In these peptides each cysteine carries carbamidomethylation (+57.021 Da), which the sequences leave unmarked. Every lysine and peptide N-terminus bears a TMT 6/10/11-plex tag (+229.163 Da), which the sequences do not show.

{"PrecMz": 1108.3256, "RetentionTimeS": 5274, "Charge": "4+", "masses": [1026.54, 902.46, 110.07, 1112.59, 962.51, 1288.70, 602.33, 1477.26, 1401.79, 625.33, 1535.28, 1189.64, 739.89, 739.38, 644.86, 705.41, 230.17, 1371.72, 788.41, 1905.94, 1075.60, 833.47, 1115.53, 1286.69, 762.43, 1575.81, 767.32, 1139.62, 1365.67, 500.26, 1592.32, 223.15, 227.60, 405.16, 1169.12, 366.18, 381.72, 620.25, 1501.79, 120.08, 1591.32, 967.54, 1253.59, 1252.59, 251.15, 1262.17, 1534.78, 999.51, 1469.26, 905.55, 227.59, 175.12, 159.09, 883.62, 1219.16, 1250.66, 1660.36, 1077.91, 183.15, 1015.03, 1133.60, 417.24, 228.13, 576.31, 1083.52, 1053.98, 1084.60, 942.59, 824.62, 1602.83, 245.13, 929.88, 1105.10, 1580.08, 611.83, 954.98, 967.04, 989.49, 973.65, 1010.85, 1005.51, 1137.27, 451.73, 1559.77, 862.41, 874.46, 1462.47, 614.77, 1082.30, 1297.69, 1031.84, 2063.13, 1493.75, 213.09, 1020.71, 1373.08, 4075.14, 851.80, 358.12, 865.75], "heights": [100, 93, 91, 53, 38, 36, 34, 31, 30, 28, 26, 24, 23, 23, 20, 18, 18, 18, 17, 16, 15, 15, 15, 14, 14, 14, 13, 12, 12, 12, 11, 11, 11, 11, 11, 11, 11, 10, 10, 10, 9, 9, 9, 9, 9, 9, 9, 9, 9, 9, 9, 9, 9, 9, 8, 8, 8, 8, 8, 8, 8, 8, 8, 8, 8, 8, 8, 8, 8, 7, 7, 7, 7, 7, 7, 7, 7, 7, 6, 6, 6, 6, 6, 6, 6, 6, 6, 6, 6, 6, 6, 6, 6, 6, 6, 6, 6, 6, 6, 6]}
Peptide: LSGDWNPLHIDPDFASVAGFEKPILHGLCTFGFSAR 99%
Mass error: +0.2 ppm | Bonds covered: 20 of 35 | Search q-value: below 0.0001 | Protein match: Peroxisomal multifunctional enzyme type 2 (Hsd17b4, P51660) | Taxon: Mus musculus | Observed mass: 4429.273 Da | Order not shown by the fragments: L1-D4, P12-F14, S16-V17, F20-E21, G27-A35
Annotation: 175.12 -> y1 | 1115.53 -> y10 | 1252.59 -> y11 | 1365.67 -> y12 | 739.89 -> y13++ | 1575.81 -> y14 | 967.04 -> y15++ | 1105.10 -> y17++ | 1133.60 -> y18++ | 1169.12 -> y19++ | 1262.17 -> y21++ | 1297.69 -> y22++ | 1477.26 -> y25++ | 1534.78 -> y26++ | 1591.32 -> y27++ | 602.33 -> b4 | 788.41 -> b5 | 902.46 -> b6 | 999.51 -> b7 | 1112.59 -> b8 | 625.33 -> b9++ | 739.38 -> b11++ | 874.46 -> a6 | 1084.60 -> a8 | 213.09 -> int. DP | 223.15 -> int. LH-CO | 228.13 -> int. VAG | 251.15 -> int. LH | 366.18 -> int. HID | 576.31 -> int. PLHID | 110.07 -> Imm-H | 120.08 -> Imm-F | 159.09 -> Imm-W | 230.17 -> tag ion | 967.54 -> y15++ isotope | 1253.59 -> y11 isotope | 1535.28 -> y26++ isotope

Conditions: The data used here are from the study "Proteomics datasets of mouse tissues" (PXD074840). The biological material was derived from Mus musculus. The sample: strain: C57BL/6N; sex: male and female mixed in TMT set. The digest was prepared with trypsin. Instrument: Orbitrap Exploris 240 (fragmentation by HCD).